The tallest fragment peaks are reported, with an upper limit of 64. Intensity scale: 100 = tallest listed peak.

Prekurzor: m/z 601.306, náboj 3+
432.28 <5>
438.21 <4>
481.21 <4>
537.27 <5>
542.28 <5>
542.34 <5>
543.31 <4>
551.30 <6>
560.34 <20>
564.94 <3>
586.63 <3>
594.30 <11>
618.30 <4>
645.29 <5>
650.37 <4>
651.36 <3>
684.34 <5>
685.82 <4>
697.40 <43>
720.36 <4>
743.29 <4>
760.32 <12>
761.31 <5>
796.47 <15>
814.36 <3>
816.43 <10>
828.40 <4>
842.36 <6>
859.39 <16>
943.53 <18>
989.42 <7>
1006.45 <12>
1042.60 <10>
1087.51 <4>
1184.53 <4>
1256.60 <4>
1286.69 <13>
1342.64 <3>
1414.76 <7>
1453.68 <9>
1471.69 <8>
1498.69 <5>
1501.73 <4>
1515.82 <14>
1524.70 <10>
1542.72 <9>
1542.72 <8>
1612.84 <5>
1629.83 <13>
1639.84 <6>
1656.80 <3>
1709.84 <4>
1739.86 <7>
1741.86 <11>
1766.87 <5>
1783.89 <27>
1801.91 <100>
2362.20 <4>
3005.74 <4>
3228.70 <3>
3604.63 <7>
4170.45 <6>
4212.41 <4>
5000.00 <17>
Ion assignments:
y4	432.28
y5	560.34
y6	697.40
y7	796.47
y8	943.53
y9	1042.60
y11	1286.69
y12	1414.76
y13	1515.82
b5	645.29
b6	760.32
b7	859.39
b8	1006.45
b11 2+	685.82
b12	1471.69
b13	1542.72
b14 2+	828.40
y5-H2O	542.34
y5-NH3	543.31
y14-H2O	1612.84
b6-NH3	743.29
b7-NH3	842.36
b8-NH3	989.42
b9-H2O	1087.51
b12-H2O	1453.68
b13-H2O	1524.70
precursor	1801.91
int HQTA	438.21
Suggested sequence: (+57.02)-NDTKEDVFVHQTAIK (confidence 0.45); or ND(+57.02)TKEDVFVHQTAIK (confidence 0.15); or NDTK(+57.02)EDVFVHQTAIK (confidence 0.10)
The peaks do not settle the modification site.
Precursor neutral mass: 1800.896 Da

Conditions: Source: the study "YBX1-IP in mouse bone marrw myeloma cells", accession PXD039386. The sample comes from Mus musculus. Recorded for this sample: material: bone marrow myeloma cells; treatment: immunoprecipitation with anti-YBX1 antibody; extract: YBX1 immunoprecipitate, in-gel trypsin digest. The digest was prepared with trypsin. Acquisition details: instrument Q Exactive HF, fragmentation CID.